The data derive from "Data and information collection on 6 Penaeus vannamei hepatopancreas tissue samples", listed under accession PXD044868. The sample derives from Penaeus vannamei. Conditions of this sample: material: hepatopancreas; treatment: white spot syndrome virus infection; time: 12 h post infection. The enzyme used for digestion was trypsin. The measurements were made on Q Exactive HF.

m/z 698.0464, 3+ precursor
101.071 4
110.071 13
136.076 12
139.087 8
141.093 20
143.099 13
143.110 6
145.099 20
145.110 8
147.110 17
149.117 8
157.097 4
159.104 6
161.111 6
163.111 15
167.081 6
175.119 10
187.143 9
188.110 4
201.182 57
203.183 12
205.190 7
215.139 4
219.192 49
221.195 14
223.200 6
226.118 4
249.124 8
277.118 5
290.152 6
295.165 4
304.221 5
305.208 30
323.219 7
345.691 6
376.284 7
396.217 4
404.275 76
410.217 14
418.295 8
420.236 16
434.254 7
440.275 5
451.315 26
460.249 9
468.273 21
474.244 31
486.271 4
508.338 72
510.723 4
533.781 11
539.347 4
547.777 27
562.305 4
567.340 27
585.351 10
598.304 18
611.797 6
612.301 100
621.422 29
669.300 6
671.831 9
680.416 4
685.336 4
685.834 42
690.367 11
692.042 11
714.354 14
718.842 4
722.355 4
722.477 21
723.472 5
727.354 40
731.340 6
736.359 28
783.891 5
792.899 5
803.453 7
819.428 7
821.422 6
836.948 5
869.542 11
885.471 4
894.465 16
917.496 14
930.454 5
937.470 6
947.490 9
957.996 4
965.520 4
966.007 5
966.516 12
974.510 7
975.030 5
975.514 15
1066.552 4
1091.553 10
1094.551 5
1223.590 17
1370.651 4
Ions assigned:
mz,ion
451.315,y1
508.338,y2
621.422,y3
722.477,y4
869.542,y5
836.948,y11(2+)
420.236,b1
345.691,b3(2+)
819.428,b4
410.217,b4(2+)
947.490,b5
474.244,b5(2+)
1094.551,b6
547.777,b6(2+)
1223.590,b7
612.301,b7(2+)
1370.651,b8
685.834,b8(2+)
736.359,b9(2+)
792.899,b10(2+)
821.422,b11(2+)
930.454,b5-NH3
727.354,b9-H2O(2+)
783.891,b10-H2O(2+)
1066.552,a6
692.042,precursor-H2O(3+)
101.071,Q immonium
Best hit: (+304.21)-DRNEQFEFTLGK(+304.21) (confidence 0.99)
Mods: an iTRAQ 8-plex tag on the N-terminus and an iTRAQ 8-plex tag on K12
Calculated mass: 2091.1210 Da
Mass error: -1.7 ppm
Matched intensity: 40%
Backbone bonds with an ion: 10 of 11
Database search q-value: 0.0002
Precursor neutral mass: 2091.117 Da